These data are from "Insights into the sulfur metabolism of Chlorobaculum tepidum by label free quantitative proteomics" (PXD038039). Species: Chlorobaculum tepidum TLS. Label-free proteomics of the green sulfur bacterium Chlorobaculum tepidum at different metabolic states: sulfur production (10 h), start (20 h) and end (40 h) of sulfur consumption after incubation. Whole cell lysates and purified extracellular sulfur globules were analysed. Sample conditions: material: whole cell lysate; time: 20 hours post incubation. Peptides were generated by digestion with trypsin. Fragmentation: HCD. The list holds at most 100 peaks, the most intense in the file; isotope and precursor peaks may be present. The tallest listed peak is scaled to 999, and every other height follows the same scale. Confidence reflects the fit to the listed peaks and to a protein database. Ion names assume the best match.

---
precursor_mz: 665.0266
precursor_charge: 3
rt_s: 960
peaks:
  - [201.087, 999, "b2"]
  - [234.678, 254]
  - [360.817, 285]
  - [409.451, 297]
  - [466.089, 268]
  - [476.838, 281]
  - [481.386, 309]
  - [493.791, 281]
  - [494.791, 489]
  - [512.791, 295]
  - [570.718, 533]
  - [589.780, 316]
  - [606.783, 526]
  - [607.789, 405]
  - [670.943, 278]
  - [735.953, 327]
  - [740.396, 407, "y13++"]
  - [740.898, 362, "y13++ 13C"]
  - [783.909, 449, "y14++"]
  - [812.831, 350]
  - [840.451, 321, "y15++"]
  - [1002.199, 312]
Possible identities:
#1 AEIISPALGHTTHFPVFR (prob. 0.60)
#2 another sequence or form (prob. 0.40)
Observed mass: 1992.058 Da